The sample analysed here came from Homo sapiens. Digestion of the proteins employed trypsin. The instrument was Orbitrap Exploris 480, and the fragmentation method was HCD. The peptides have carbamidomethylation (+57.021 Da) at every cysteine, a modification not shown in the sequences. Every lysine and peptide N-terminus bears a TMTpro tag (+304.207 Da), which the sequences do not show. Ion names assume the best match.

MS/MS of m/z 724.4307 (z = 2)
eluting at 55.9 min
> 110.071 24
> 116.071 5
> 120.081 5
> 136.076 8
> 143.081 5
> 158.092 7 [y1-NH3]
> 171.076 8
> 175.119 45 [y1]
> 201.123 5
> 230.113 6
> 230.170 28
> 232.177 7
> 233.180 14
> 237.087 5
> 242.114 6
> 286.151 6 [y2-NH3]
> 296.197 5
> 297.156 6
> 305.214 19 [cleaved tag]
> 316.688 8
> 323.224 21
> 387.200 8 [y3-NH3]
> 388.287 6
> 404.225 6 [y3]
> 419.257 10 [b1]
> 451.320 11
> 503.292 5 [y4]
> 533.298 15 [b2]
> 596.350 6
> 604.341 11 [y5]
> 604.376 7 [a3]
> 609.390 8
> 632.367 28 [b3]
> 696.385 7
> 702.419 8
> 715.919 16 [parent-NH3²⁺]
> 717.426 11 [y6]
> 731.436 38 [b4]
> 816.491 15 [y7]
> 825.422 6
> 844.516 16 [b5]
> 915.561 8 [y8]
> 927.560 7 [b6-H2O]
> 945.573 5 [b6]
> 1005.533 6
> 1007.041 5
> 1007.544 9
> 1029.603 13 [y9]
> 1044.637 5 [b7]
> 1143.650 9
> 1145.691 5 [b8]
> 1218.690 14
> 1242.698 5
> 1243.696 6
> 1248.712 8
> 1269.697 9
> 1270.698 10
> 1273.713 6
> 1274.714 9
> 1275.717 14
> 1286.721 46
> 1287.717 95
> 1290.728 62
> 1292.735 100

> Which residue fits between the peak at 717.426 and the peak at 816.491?
The step is 99.065; valine (V) has residue mass 99.068 and matches it.

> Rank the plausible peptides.
NNVVITVTQR (99%)